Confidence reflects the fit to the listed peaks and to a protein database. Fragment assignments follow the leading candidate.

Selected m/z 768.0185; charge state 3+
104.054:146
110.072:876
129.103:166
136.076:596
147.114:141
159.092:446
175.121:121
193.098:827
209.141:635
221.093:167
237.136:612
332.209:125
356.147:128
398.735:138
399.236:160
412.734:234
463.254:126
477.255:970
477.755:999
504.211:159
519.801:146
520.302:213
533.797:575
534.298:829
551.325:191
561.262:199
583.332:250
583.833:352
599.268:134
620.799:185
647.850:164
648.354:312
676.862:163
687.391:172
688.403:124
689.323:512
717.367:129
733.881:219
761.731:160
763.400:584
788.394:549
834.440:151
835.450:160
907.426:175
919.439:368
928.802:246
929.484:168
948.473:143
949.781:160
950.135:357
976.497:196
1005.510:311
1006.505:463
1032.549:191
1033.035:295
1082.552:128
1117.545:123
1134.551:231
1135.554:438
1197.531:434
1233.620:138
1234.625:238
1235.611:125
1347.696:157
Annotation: 175.121 y1; 561.262 y4; 689.323 y5; 788.394 y6; 919.439 y7; 1197.531 b12; 599.268 b12++; 104.054 imm M; 110.072 imm H; 159.092 imm W
Suggested sequence: IGEVHDGAATMDWMVQEQER (90%)
Mods: none | Molecular formula: C96H148N28O34S2 | Backbone bonds with an ion: 6 of 19 | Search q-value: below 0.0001 | Protein match: Elongation factor G (fusA, A0A8S0W1Y7) | Position in protein: 40-59 | Protein's organism: Acididesulfobacillus acetoxydans | Observed mass: 2301.034 Da
Likely also present: HVLHTVHELVEGNAPDYQIK (3+), giving 147.114 y1; 237.136 b2; 551.325 y4; 763.400 y6; 834.440 y7; 1005.510 y9; 1134.551 y10; 1233.620 y11

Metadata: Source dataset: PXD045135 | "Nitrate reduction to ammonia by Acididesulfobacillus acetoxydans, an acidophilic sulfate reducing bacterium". The sample was taken from Acididesulfobacillus acetoxydans. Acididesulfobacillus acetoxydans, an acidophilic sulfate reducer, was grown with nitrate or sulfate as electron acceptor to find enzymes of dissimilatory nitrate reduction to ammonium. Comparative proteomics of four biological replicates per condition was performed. The peptides result from digestion with trypsin. These are HCD spectra acquired on Orbitrap Exploris 480.